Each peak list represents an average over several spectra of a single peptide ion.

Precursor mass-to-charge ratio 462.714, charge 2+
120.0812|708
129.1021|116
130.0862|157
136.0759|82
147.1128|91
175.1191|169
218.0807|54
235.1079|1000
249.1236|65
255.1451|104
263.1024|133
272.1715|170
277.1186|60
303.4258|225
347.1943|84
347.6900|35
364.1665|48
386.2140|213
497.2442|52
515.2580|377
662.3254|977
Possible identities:
1. DFFENPR - high
Mods: none; Calculated mass: 923.4137 Da; Backbone bonds with an ion: 5 of 6; Residues the ladder does not order: D1-F2
Peak annotations: {"175.1191": "y1+ +R", "272.1715": "y2+ +P", "386.2140": "y3+ +N", "515.2580": "y4+ +E", "662.3254": "y5+ +F", "263.1024": "b2+ +DF", "255.1451": "y2-NH3+", "497.2442": "y4-H2O+", "249.1236": "y4-H2O++", "235.1079": "a2+", "277.1186": "internal FE", "120.0812": "Imm-F"}

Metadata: The sample is from Escherichia coli. Fragmentation | HCD.